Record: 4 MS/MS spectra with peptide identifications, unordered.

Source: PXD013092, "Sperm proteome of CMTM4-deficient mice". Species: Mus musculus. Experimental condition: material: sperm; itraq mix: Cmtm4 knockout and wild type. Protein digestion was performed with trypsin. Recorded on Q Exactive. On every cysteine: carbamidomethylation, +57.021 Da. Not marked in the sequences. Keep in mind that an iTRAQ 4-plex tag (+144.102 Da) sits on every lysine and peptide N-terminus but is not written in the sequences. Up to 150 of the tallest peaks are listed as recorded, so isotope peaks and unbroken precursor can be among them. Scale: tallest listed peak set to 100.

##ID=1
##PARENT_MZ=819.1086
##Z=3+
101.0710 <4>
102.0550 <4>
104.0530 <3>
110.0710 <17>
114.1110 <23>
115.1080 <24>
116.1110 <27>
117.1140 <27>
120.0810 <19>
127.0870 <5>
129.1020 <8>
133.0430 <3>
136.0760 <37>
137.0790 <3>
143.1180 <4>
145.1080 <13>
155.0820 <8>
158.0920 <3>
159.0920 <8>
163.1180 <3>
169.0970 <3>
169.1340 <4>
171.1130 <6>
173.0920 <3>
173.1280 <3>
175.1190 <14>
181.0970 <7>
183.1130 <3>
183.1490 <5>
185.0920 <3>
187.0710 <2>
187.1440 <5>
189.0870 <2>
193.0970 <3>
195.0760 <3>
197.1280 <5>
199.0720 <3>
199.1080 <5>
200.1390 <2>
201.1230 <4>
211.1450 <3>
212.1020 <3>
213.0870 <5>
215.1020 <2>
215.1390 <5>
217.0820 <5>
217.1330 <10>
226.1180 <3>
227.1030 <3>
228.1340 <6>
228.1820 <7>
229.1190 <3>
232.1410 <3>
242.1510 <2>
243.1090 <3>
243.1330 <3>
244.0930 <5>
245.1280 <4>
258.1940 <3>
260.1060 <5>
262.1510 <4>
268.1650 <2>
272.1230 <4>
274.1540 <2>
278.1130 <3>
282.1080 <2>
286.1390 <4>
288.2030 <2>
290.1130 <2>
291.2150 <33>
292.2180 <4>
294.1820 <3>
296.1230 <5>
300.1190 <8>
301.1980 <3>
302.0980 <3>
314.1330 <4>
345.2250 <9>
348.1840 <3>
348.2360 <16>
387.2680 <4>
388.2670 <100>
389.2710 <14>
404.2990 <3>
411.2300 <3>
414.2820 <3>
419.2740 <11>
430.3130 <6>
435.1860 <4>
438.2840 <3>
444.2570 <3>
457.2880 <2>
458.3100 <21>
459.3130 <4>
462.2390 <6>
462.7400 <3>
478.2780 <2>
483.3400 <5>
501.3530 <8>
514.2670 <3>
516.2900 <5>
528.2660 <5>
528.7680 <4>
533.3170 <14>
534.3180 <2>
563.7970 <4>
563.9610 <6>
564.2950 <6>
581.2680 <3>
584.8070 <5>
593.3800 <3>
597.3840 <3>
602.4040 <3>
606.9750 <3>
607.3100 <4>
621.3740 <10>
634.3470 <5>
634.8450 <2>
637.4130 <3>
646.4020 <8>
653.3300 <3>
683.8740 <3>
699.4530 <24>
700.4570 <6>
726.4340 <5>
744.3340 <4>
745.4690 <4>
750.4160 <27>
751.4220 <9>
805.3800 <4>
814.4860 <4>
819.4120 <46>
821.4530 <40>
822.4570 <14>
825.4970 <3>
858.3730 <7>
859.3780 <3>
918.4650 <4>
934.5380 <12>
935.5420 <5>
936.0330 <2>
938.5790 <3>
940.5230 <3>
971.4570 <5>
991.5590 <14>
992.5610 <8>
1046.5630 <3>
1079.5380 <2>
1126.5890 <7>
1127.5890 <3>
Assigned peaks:
y1+ +K	291.2150
y2+ +P	388.2670
y3+ +L	501.3530
y4+ +T	602.4040
y5+ +P	699.4530
y6+ +D	814.4860
b1+ +S	232.1410
b2+ +L	345.2250
b3+ +L	458.3100
b4+ +Y	621.3740
b5+ +E	750.4160
b6+ +A	821.4530
b7+ +I	934.5380
b8+ +G	991.5590
y3-H2O+	483.3400
a3+	430.3130
a4+	593.3800
internal IG-CO	143.1180
internal TA-H2O	155.0820
internal IG	171.1130
internal TA	173.0920
internal PT-H2O	181.0970
internal LP-CO	183.1490
internal DP-CO	185.0920
internal TL-CO	187.1440
internal SE-CO	189.0870
internal TL-H2O	197.1280
internal SE-H2O	199.0720
internal PT	199.1080
internal LP	211.1450
internal DP	213.0870
internal VD	215.1020
internal TL	215.1390
internal SE	217.0820
internal AIG	242.1510
internal AVD	286.1390
internal DPT-H2O	296.1230
internal DPT	314.1330
immonium E	102.0550
immonium Y	136.0760
intact tag	145.1080
reporter	114.1110
reporter	115.1080
reporter	116.1110
reporter	117.1140
immonium Y M+1	137.0790
y1+ M+1	292.2180
y2+ M+1	389.2710
b3+ M+1	459.3130
y5+ M+1	700.4570
b5+ M+1	751.4220
b6+ M+1	822.4570
b7+ M+1	935.5420
b8+ M+1	992.5610
Peptide call: SLLYEAIGYSETAVDPTLPK (prob. 0.99)
Molecular formula: C107[13C]6H179N23[15N]2O35; Share of listed intensity explained: 57%; Backbone bonds with an ion: 14 of 19; Protein match: Intermembrane lipid transfer protein VPS13A (Vps13a, Q5H8C4); Position in protein: 463-482; Order taken from the database: Y9-V14

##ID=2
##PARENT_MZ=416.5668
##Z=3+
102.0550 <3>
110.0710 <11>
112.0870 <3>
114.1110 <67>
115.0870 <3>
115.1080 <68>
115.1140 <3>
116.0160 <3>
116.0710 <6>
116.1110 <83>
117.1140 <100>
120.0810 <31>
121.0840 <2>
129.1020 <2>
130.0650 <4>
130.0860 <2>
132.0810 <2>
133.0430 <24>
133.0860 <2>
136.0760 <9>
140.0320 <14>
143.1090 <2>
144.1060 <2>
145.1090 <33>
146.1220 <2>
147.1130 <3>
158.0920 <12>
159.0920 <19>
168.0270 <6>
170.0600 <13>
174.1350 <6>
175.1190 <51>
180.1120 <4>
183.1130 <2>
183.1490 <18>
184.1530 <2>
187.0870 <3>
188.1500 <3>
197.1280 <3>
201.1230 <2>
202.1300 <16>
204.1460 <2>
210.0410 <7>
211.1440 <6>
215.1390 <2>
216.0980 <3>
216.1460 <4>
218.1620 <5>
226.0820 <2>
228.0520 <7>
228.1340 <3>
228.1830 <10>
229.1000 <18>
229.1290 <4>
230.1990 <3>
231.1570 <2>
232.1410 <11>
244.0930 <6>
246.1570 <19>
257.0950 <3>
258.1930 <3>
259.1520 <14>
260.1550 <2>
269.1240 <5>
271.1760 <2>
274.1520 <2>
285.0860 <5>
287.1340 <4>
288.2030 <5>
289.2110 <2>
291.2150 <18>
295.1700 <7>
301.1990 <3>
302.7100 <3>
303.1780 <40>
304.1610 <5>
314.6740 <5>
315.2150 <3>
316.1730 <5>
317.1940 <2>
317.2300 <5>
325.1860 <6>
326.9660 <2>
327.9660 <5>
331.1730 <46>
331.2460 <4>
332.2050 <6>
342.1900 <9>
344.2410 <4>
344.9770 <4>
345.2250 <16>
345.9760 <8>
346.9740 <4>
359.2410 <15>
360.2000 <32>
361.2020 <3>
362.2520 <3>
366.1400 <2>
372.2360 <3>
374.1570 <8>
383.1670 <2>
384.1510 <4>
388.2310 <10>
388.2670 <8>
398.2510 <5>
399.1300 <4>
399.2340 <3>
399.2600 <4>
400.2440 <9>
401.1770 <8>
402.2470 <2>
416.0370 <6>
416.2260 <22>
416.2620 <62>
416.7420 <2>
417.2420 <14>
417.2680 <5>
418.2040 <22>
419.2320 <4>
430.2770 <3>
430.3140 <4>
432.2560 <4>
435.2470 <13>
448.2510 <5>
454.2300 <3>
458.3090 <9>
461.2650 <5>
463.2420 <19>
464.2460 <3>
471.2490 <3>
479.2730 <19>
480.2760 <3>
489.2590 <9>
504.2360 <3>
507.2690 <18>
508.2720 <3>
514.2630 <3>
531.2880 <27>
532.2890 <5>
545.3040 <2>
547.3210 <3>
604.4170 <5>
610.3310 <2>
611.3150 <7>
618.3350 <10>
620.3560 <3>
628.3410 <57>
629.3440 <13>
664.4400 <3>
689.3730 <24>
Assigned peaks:
y1+ +R	175.1190
y2+ +E	304.1610
y3+ +N	418.2040
y4+ +L	531.2880
y5+ +P	628.3410
y5++	314.6740
b1+ +N	259.1520
b2+ +T	360.2000
b3+ +F	507.2690
b4+ +I	620.3560
y1-NH3+	158.0920
y2-NH3+	287.1340
y3-NH3+	401.1770
y4-NH3+	514.2630
y5-H2O+	610.3310
y5-NH3+	611.3150
b2-H2O+	342.1900
b3-H2O+	489.2590
a1+	231.1570
a2+	332.2050
a3+	479.2730
internal PLN	325.1860
internal PLNE	454.2300
immonium E	102.0550
immonium R-NH3	112.0870
immonium F	120.0810
intact tag	145.1090
reporter	114.1110
reporter	115.1080
reporter	115.1140
reporter	116.1110
reporter	117.1140
immonium F M+1	121.0840
b1+ M+1	260.1550
b2+ M+1	361.2020
a3+ M+1	480.2760
b3+ M+1	508.2720
y4+ M+1	532.2890
y5+ M+1	629.3440
Peptide call: NTFIPLNER (prob. 0.99)
Molecular formula: C53[13C]3H90N15[15N]O16; Share of listed intensity explained: 48%; Backbone bonds with an ion: 8 of 8; Protein match: Phospholipase B1, membrane-associated (Plb1, Q3TTY0); Position in protein: 1332-1340; Order taken from the database: none

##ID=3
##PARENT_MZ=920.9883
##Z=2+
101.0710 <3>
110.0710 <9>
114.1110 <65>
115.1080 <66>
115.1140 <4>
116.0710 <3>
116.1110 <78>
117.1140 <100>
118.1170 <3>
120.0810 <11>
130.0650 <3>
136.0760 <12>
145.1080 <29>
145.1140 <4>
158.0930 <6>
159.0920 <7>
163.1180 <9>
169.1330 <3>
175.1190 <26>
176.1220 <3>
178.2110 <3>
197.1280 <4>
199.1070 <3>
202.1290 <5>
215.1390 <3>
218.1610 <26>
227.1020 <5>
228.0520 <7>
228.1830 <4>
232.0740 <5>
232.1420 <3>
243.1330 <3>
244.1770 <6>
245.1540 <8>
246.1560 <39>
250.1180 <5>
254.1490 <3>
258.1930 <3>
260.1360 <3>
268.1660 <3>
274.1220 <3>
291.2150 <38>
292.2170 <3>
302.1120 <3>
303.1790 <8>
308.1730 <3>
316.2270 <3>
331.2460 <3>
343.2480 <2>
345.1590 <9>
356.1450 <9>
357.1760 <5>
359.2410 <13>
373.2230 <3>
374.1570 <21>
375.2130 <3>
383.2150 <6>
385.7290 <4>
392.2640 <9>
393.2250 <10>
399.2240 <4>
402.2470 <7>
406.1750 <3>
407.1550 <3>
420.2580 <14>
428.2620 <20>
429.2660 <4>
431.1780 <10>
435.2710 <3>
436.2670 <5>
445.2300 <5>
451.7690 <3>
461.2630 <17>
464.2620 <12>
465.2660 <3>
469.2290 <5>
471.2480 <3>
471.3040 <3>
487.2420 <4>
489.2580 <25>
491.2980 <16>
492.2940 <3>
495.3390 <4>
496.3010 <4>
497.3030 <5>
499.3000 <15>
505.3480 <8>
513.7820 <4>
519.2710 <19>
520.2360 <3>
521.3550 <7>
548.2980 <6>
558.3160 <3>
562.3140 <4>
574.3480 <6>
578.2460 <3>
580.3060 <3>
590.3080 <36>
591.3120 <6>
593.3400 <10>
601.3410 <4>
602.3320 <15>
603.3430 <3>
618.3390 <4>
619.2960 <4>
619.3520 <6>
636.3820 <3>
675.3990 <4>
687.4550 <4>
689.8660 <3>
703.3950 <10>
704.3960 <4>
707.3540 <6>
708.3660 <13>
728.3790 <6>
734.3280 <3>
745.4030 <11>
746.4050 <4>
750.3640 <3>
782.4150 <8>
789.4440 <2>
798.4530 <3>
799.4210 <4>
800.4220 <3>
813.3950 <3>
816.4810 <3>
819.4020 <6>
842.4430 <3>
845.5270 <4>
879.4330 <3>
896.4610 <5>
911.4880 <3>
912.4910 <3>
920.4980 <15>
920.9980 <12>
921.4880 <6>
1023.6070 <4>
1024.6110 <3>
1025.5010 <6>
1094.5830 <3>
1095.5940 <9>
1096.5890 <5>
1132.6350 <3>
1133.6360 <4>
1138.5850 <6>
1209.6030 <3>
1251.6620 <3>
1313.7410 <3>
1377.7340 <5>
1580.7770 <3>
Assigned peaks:
y1+ +K	291.2150
y2+ +E	420.2580
y3+ +A	491.2980
y4+ +Q	619.3520
y5+ +Y	782.4150
y6+ +N	896.4610
y7+ +E	1025.5010
y8+ +L	1138.5850
y9+ +I	1251.6620
b1+ +T	246.1560
b2+ +I	359.2410
b3+ +C	519.2710
b4+ +A	590.3080
b5+ +I	703.3950
b6+ +L	816.4810
y2-H2O+	402.2470
y4-H2O+	601.3410
y4-NH3+	602.3320
y6-NH3+	879.4330
a1+	218.1610
a2+	331.2460
a4+	562.3140
a5+	675.3990
internal ICA	345.1590
internal LEN	357.1760
internal NYQ	406.1750
internal ENY	407.1550
internal LENY	520.2360
immonium Q	101.0710
immonium Y	136.0760
intact tag	145.1080
reporter	114.1110
reporter	115.1080
reporter	115.1140
reporter	116.1110
reporter	117.1140
reporter M+1	118.1170
y1+ M+1	292.2170
b4+ M+1	591.3120
b5+ M+1	704.3960
Peptide call: TICAILENYQAEK (prob. 0.99)
Molecular formula: C75[13C]6H133N19[15N]2O25S; Share of listed intensity explained: 52%; Backbone bonds with an ion: 12 of 12; Protein match: Serine--tRNA ligase, cytoplasmic (Sars1, P26638); Position in protein: 436-448; Order taken from the database: none

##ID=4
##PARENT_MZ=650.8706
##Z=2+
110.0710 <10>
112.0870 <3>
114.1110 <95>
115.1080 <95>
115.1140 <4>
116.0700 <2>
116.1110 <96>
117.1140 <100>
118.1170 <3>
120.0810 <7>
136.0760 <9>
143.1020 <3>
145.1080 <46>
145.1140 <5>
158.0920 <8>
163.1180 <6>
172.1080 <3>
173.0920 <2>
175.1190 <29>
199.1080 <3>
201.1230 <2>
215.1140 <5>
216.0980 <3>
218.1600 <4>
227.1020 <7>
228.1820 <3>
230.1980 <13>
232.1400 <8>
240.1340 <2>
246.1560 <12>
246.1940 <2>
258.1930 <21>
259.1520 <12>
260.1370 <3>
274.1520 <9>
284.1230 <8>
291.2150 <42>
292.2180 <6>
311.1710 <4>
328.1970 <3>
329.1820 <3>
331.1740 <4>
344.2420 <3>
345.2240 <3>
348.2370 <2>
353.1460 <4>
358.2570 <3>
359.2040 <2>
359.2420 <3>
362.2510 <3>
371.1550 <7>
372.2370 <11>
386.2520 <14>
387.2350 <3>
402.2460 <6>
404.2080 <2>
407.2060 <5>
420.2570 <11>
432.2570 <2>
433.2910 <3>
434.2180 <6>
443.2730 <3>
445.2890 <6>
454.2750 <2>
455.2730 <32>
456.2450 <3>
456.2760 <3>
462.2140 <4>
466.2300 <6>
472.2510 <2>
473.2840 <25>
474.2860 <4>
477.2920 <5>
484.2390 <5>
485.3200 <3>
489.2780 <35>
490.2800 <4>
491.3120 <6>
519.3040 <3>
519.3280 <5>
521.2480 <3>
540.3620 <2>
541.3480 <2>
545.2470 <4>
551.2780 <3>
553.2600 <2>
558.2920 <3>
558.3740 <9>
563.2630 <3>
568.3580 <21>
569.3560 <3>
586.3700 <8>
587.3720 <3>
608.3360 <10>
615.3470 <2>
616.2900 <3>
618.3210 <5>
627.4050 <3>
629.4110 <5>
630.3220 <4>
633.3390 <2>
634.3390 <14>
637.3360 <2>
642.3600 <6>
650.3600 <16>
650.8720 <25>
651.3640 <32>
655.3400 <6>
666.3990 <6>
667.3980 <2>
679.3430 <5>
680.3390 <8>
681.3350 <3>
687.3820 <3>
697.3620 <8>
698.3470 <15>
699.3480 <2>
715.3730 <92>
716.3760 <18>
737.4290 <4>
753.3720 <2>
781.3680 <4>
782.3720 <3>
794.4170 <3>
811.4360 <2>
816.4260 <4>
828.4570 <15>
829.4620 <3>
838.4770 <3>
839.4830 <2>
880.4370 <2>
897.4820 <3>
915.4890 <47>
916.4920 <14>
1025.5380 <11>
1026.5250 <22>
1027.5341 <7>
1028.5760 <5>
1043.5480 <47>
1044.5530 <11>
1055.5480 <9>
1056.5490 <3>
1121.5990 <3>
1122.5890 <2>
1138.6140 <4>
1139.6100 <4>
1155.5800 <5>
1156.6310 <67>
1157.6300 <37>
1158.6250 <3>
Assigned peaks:
y1+ +R	175.1190
y2+ +G	232.1400
y3+ +L	345.2240
y4+ +S	432.2570
y5+ +G	489.2780
y6+ +E	618.3210
y7+ +P	715.3730
y8+ +L	828.4570
y9+ +S	915.4890
y10+ +Q	1043.5480
b1+ +L	258.1930
b2+ +Q	386.2520
b3+ +S	473.2840
b4+ +L	586.3700
y1-NH3+	158.0920
y2-NH3+	215.1140
y3-NH3+	328.1970
y5-NH3+	472.2510
y7-H2O+	697.3620
y7-NH3+	698.3470
y8-NH3+	811.4360
y9-H2O+	897.4820
y10-H2O+	1025.5380
y10-NH3+	1026.5250
b3-H2O+	455.2730
b4-H2O+	568.3580
b5-NH3+	666.3990
a1+	230.1980
a2+	358.2570
a3+	445.2890
a4+	558.3740
prec-NH3++	642.3600
prec++	650.8720
internal PE-CO	199.1080
internal SL	201.1230
internal QS	216.0980
internal PE	227.1020
internal PEG	284.1230
internal QSL-H2O	311.1710
internal QSL	329.1820
internal PEGS	371.1550
internal PEGSL	484.2390
immonium R-NH3	112.0870
intact tag	145.1080
reporter	114.1110
reporter	115.1080
reporter	115.1140
reporter	116.1110
reporter	117.1140
reporter M+1	118.1170
b3-H2O+ M+1	456.2760
b3+ M+1	474.2860
y5+ M+1	490.2800
b4-H2O+ M+1	569.3560
b4+ M+1	587.3720
b5-NH3+ M+1	667.3980
y7-NH3+ M+1	699.3480
y7+ M+1	716.3760
y8+ M+1	829.4620
y9+ M+1	916.4920
y10-NH3+ M+1	1027.5341
y10+ M+1	1044.5530
Peptide call: LQSLPEGSLGR (prob. 0.99)
Molecular formula: C53[13C]3H97N16[15N]O18; Share of listed intensity explained: 66%; Backbone bonds with an ion: 10 of 10; Protein match: Ubiquinone biosynthesis protein COQ4 homolog, mitochondrial (Coq4, Q8BGB8); Position in protein: 116-126; Order taken from the database: none